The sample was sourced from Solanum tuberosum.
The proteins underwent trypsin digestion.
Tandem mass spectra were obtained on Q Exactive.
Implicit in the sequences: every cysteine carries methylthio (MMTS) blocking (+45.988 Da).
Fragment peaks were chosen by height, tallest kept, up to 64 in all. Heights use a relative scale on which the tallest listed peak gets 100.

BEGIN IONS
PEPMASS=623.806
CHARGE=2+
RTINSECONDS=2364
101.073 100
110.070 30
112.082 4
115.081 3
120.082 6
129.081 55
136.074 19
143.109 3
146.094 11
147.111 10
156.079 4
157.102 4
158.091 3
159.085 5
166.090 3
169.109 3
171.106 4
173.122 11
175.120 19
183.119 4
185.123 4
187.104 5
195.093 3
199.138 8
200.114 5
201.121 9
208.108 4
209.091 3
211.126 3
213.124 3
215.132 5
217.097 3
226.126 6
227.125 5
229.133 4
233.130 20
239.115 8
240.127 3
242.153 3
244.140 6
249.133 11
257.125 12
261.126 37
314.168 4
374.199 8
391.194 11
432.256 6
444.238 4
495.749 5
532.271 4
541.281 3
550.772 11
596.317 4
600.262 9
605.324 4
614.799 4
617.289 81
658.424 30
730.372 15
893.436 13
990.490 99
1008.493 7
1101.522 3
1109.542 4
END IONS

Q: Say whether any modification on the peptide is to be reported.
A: Nope.

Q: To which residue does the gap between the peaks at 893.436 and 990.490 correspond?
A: The spacing comes out at 97.054. That corresponds to proline (P), residue mass 97.053.

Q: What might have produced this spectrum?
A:
1) GAQPYIPESER	99%

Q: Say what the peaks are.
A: 101.073 (a2), 990.490 (y8), 617.289 (y5), 261.126 (int. PY), 233.130 (int. PY-CO), 175.120 (y1), 136.074 (Y immonium), 730.372 (y6), 893.436 (y7), 257.125 (b3), 550.772 (y9-H2O 2+), 391.194 (y3), 600.262 (y5-NH3), 239.115 (b3-H2O), 495.749 (y8 2+), 229.133 (a3), 614.799 (prec-H2O 2+), 158.091 (y1-NH3), 1101.522 (y9-NH3)

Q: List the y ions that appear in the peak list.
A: y1, y3, y5, y6, y7 and y8.

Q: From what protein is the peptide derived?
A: AP-4 complex subunit epsilon (KY290_035350, A0ABQ7U7P8), residues 621 to 631 (not unique: other genes encoding it, 2).